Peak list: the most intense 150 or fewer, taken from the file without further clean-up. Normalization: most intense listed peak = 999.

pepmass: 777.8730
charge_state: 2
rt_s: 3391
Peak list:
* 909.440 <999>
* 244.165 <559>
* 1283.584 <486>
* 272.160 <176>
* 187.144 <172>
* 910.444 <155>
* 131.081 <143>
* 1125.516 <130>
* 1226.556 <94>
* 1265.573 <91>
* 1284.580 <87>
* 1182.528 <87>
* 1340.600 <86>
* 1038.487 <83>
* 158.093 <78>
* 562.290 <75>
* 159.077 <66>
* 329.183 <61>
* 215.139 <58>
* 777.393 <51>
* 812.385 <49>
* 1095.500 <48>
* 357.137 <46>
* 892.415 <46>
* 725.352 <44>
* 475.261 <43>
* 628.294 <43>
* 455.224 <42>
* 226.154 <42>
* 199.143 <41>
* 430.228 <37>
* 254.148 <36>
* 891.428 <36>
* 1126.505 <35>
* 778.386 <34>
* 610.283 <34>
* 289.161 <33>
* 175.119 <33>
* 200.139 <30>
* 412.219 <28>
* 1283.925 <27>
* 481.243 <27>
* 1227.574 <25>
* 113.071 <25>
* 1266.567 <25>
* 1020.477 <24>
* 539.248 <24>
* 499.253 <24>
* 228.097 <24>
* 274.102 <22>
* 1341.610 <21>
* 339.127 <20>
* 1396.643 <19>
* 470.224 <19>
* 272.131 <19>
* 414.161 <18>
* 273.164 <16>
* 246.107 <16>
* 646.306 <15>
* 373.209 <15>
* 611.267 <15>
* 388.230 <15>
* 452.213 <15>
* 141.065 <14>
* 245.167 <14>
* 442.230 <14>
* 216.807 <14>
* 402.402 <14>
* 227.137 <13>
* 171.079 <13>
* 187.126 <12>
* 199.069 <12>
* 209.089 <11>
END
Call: (cam)-TLGTSEPSYSSVNR [fair]
Precursor neutral mass: 1553.731 Da
Assigned peaks: 175.119 is y1 | 289.161 is y2 | 388.230 is y3 | 475.261 is y4 | 562.290 is y5 | 725.352 is y6 | 812.385 is y7 | 909.440 is y8 | 455.224 is y8 2+ | 1038.487 is y9 | 1125.516 is y10 | 1226.556 is y11 | 1283.584 is y12 | 159.077 is b1 | 272.160 is b2 | 329.183 is b3 | 430.228 is b4 | 646.306 is b6 | 158.093 is y1-NH3 | 272.131 is y2-NH3 | 891.428 is y8-H2O | 892.415 is y8-NH3 | 1020.477 is y9-H2O | 1265.573 is y12-H2O | 254.148 is b2-H2O | 412.219 is b4-H2O | 499.253 is b5-H2O | 628.294 is b6-H2O | 131.081 is a1 | 244.165 is a2 | 228.097 is int. GTS-H2O | 246.107 is int. GTS | 245.167 is a2 M+1 | 273.164 is b2 M+1 | 910.444 is y8 M+1 | 1266.567 is y12-H2O M+1 | 1284.580 is y12 M+1

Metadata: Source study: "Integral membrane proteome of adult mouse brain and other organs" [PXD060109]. Species of origin: Mus musculus. The digest was prepared with trypsin.